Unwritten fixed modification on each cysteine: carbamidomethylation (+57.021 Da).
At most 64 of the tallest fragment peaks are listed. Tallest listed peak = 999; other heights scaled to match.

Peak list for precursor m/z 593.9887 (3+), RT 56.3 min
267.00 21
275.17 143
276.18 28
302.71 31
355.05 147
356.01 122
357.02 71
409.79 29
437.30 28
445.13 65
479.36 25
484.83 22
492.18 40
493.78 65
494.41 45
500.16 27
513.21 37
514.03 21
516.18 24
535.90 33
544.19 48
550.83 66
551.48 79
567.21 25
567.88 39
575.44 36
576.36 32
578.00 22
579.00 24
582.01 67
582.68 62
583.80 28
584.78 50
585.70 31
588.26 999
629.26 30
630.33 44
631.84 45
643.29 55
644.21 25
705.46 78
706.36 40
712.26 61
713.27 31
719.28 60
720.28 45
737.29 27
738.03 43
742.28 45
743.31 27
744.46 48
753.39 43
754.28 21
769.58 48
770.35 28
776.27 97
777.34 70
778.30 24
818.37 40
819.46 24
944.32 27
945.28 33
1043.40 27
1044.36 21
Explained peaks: 588.26 = precursor-H2O^3+ | 275.17 = y2 | 776.27 = b6-H2O | 818.37 = y7 | 819.46 = y7 M+1
Proposed sequence: EIKFEFPAVDTLDKK 0.99
Error: -0.7 ppm; Share of listed intensity explained: 34%; Observed mass: 1778.944 Da; Residues whose order the peaks leave open: E1-A8, V9-D13

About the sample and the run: The digestion used trypsin. Ions fragmented via CID. Fragment tolerance: 0.5 m/z.